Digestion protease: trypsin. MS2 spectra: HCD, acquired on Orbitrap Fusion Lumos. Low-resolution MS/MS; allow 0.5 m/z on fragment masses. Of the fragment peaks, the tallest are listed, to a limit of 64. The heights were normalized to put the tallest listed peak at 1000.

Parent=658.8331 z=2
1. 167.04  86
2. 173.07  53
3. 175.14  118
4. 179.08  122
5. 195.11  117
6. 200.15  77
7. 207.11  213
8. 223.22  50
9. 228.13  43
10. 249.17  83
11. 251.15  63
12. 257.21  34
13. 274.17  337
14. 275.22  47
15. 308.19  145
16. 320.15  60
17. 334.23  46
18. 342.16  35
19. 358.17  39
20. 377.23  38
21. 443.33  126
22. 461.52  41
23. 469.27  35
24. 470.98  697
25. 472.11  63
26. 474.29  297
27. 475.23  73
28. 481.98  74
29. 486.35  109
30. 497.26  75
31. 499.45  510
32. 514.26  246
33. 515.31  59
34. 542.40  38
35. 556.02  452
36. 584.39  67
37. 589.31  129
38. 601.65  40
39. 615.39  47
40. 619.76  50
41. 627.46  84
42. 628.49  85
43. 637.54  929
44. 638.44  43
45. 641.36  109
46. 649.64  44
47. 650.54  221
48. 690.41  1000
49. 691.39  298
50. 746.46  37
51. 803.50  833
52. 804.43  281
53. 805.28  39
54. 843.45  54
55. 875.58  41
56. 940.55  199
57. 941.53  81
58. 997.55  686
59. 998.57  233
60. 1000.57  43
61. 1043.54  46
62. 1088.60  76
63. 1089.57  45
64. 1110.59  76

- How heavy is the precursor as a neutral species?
  Using (m/z − 1.00728) × 2, the mass is 1315.652 Da.

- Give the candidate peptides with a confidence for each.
  [Carbamyl]-YLGHITDAEVR (prob. 85%)

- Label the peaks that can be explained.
  690.41 y_6
803.50 y_7
470.98 y_8^2
997.55 y_9
499.45 y_9^2
556.02 y_10^2
274.17 y_2
691.39 y_6+i
474.29 y_4
804.43 y_7+i
514.26 b_4
998.57 y_9+i
207.11 b_1
940.55 y_8
589.31 y_5
179.08 a_1
175.14 y_1
486.35 a_4
627.46 b_5
941.53 y_8+i
1110.59 y_10
497.26 b_4-NH3
475.23 y_4+i
320.15 b_2
515.31 b_4+i
843.45 b_7
1043.54 b_9
377.23 b_3
257.21 y_2-NH3

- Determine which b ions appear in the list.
  b1, b2, b3, b4, b5, b7 and b9.

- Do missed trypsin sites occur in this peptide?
  None.